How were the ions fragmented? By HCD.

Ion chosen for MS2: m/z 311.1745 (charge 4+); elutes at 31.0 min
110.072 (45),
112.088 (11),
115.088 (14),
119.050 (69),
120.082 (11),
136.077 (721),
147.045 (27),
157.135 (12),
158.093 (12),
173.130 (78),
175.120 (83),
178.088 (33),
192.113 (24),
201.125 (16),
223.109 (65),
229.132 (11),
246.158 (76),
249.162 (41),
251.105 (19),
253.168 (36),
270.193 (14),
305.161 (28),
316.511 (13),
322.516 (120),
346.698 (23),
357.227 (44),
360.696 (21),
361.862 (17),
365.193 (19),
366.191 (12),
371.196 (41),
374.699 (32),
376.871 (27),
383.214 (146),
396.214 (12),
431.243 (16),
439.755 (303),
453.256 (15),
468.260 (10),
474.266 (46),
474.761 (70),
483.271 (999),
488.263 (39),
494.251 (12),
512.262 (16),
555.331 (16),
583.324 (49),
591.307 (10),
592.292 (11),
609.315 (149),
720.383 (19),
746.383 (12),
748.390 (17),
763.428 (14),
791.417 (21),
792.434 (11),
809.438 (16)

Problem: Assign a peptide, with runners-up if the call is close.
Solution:
- LYSLRPEHAR [confident, 99%]

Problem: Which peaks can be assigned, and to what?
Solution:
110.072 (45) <immonium H>,
112.088 (11) <immonium R-NH3>,
115.088 (14) <?>,
119.050 (69) <?>,
120.082 (11) <?>,
136.077 (721) <immonium Y>,
147.045 (27) <?>,
157.135 (12) <?>,
158.093 (12) <y1-NH3>,
173.130 (78) <int. SL-CO>,
175.120 (83) <y1>,
178.088 (33) <?>,
192.113 (24) <y3^2>,
201.125 (16) <int. SL>,
223.109 (65) <int. YS-CO>,
229.132 (11) <y2-NH3>,
246.158 (76) <y2>,
249.162 (41) <a2>,
251.105 (19) <int. YS>,
253.168 (36) <?>,
270.193 (14) <int. LR>,
305.161 (28) <y5^2>,
316.511 (13) <?>,
322.516 (120) <y8^3>,
346.698 (23) <?>,
357.227 (44) <int. SLR>,
360.696 (21) <?>,
361.862 (17) <?>,
365.193 (19) <?>,
366.191 (12) <y3-NH3>,
371.196 (41) <?>,
374.699 (32) <y6-NH3^2>,
376.871 (27) <y9^3>,
383.214 (146) <y3>,
396.214 (12) <?>,
431.243 (16) <y7-NH3^2>,
439.755 (303) <y7^2>,
453.256 (15) <?>,
468.260 (10) <?>,
474.266 (46) <y8-H2O^2>,
474.761 (70) <y8-NH3^2>,
483.271 (999) <y8^2>,
488.263 (39) <?>,
494.251 (12) <y4-H2O>,
512.262 (16) <y4>,
555.331 (16) <?>,
583.324 (49) <?>,
591.307 (10) <y5-H2O>,
592.292 (11) <y5-NH3>,
609.315 (149) <y5>,
720.383 (19) <?>,
746.383 (12) <?>,
748.390 (17) <y6-NH3>,
763.428 (14) <?>,
791.417 (21) <?>,
792.434 (11) <?>,
809.438 (16) <?>

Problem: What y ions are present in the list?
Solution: y1, y2, y3, y4, y5, y7, y8 and y9.